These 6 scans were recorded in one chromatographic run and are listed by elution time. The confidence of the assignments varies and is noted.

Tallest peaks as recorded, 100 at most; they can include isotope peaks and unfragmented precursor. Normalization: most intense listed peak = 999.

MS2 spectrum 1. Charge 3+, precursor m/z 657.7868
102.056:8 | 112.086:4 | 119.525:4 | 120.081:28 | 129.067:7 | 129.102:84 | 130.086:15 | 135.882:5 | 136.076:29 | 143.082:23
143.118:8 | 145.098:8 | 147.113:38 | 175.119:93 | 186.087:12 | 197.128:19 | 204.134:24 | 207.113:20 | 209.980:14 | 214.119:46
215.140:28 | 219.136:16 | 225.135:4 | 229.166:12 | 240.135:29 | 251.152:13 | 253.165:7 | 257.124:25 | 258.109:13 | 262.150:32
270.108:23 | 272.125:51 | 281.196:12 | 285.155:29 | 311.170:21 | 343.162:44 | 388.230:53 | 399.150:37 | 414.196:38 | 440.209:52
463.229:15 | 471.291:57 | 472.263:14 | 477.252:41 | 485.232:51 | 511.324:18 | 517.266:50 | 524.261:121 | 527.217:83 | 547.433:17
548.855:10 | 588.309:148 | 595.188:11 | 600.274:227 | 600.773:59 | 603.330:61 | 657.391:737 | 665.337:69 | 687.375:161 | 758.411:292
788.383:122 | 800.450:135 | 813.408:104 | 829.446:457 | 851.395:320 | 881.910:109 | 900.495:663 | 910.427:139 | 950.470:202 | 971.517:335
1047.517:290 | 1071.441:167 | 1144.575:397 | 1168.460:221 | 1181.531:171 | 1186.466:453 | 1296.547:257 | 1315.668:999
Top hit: unassigned

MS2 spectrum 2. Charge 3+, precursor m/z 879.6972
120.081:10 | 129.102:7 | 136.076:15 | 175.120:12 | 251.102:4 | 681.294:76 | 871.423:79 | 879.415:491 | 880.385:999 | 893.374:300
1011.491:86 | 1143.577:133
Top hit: TGSSQC(+57.02)TPC(+57.02)AAGFYANAPDSATSC(+57.02)R, 0.60
Fragment annotation: Imm-F = 120.081; Imm-Y = 136.076; y1 = 175.120; y6 = 681.294; y8 = 893.374

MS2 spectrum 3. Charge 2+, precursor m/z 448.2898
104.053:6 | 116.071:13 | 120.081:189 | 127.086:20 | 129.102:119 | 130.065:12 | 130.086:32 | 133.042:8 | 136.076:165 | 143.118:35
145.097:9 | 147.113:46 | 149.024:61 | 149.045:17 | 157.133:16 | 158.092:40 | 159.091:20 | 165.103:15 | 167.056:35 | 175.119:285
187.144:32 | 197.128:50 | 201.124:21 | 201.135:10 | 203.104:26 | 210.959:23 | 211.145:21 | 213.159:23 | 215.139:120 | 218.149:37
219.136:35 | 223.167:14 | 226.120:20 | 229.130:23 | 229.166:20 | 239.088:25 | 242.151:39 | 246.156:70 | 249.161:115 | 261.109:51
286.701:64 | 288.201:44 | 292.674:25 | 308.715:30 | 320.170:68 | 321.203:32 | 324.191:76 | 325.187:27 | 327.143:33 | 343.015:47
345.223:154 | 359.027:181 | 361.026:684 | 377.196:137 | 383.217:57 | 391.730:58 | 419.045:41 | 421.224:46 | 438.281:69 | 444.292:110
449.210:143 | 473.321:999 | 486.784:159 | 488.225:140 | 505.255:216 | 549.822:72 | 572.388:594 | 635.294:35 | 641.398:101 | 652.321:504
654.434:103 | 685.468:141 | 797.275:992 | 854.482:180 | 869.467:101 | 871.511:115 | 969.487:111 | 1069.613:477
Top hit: (-17.03)-QVLVGLRK, 0.40
Fragment annotation: y1-H2O = 129.102; y1-NH3 = 130.086; y1 = 147.113; y5++ = 286.701; b3 = 324.191; y4 = 473.321; y5 = 572.388; y6 = 685.468

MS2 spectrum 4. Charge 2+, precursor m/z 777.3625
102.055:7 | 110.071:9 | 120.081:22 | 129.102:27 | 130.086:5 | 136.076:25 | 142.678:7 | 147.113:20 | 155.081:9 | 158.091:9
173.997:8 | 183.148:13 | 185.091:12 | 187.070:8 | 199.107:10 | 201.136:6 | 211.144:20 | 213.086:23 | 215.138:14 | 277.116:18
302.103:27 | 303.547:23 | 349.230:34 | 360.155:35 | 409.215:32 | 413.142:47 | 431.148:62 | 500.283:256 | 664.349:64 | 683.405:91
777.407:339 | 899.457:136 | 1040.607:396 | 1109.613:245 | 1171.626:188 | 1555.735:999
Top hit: no reliable match

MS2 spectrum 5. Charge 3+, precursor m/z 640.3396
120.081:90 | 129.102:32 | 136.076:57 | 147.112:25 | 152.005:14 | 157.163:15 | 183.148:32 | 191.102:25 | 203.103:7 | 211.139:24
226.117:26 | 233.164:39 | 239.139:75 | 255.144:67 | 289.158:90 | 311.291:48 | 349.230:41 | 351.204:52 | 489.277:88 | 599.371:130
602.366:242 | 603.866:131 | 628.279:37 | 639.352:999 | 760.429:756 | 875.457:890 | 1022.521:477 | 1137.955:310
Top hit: no confident match

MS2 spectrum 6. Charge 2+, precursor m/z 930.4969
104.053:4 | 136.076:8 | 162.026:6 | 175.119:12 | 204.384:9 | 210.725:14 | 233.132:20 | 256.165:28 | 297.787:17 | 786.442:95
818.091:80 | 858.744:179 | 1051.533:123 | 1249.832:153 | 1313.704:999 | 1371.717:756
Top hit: AALAGYPTTLDQDLAALR, 0.60
Fragment annotation: Imm-Y = 136.076; y1 = 175.119; b3 = 256.165; y7 = 786.442; y12 = 1313.704

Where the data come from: Source species: Chlamydomonas reinhardtii. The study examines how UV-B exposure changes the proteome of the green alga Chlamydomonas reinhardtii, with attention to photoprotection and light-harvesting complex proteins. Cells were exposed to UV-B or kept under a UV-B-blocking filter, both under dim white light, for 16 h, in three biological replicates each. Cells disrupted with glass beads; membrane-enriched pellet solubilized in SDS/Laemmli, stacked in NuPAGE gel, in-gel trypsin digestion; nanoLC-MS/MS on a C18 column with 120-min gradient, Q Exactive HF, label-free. Experimental condition: material: cells, membrane-enriched pellet; treatment: control (UV-B blocked); time: 16 h; medium: High Salt Medium. The protease here was trypsin. Acquisition was done on Q Exactive HF.